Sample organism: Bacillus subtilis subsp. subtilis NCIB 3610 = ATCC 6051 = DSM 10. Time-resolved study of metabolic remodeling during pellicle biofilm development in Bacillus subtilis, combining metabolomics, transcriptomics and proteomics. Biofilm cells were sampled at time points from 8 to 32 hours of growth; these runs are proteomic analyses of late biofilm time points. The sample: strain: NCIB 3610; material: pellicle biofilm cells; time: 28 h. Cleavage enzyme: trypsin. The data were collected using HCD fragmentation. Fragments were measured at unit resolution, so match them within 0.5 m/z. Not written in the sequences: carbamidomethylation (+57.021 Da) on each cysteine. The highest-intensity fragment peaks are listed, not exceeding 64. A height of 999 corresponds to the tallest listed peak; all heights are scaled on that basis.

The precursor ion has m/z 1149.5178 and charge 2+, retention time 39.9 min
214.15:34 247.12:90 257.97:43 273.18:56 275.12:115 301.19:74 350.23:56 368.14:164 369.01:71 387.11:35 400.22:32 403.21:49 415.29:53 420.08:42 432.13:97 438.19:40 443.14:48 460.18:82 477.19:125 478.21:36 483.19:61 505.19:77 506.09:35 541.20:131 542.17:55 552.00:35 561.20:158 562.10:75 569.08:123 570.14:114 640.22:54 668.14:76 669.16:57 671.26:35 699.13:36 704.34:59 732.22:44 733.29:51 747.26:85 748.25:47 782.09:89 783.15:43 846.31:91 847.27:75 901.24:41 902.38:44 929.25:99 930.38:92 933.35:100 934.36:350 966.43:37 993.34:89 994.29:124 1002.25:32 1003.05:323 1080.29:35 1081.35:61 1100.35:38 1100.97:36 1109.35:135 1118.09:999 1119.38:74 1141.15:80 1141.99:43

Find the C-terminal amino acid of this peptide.
R (arginine).

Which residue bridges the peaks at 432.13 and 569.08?
gap=136.95; residue=histidine (H); residue mass=137.06

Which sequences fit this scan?
  FM(ox)HHYNFPQFSVGETGPMR	0.99

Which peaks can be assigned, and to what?
y(3) at 403.21 | b(3) at 432.13 | y(4)-NH3 at 443.14 | y(4) at 460.18 | a(4) at 541.20 | y(5) at 561.20 | y(5) isotope at 562.10 | b(4) at 569.08 | b(5) at 732.22 | y(7) at 747.26 | y(7) isotope at 748.25 | b(6) or y(8) at 846.31 | y(9) at 933.35 | y(16)++ at 934.36 | b(7) at 993.34

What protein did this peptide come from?
Polyribonucleotide nucleotidyltransferase (pnp, P50849), residues 377 to 395.